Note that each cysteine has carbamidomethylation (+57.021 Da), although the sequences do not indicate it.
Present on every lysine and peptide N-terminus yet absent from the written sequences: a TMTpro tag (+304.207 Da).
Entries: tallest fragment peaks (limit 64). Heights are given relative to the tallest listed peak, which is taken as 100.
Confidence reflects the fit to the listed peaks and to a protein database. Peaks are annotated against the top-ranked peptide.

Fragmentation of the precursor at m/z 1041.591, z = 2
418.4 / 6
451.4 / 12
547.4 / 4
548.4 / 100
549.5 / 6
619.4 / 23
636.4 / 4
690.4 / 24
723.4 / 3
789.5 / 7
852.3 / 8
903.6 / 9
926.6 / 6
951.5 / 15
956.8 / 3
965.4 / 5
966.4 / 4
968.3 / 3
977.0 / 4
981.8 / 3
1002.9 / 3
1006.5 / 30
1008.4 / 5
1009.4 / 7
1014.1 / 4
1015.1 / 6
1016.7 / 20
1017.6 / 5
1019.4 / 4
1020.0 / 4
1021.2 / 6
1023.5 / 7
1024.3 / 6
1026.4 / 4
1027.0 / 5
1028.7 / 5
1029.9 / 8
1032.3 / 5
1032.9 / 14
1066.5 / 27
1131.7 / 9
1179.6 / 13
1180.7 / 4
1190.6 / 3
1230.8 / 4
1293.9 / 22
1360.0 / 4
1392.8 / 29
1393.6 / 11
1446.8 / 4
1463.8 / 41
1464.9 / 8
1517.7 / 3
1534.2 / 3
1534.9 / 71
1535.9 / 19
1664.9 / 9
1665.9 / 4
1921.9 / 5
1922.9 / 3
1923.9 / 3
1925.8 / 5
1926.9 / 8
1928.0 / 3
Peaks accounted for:
m/z 451.4: y1
m/z 548.4: y2
m/z 619.4: y3
m/z 690.4: y4
m/z 789.5: y5
m/z 903.6: y6
m/z 1016.7: y7
m/z 1131.7: y8
m/z 1230.8: y9
m/z 1664.9: y13
m/z 418.4: b1
m/z 636.4: b3
m/z 723.4: b4
m/z 852.3: b5
m/z 951.5: b6
m/z 1066.5: b7
m/z 1179.6: b8
m/z 1392.8: b10
m/z 1463.8: b11
m/z 1534.9: b12
m/z 1517.7: b12-NH3
m/z 1032.9: precursor-H2O++
m/z 549.5: y2 isotope
m/z 1017.6: y7 isotope
m/z 1180.7: b8 isotope
m/z 1393.6: b10 isotope
m/z 1464.9: b11 isotope
m/z 1535.9: b12 isotope
m/z 1665.9: y13 isotope
Sequence: ISMSEVDLNVAAPK
ID confidence: 99%
Elemental formula: C79[13C]14H158N18[15N]4O28S
Intensity explained: 71%
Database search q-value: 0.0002
Protein: Neuroblast differentiation-associated protein AHNAK (AHNAK, Q09666)
Measured neutral mass: 2081.167 Da

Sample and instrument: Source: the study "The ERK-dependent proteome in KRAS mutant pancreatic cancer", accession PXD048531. The sample material stems from Homo sapiens. Recorded for this sample: material: cultured cells; health: pancreatic ductal adenocarcinoma (KRAS mutant); extract: total peptides (global proteome); multiplexed conditions: SCH772984 1 uM vs vehicle (DMSO), 1 h and 24 h; fraction: 8. Proteolytic enzyme: trypsin. Instrument used: Orbitrap Fusion Lumos. Fragmentation used: CID. Expect fragment mass errors of up to 0.5 m/z.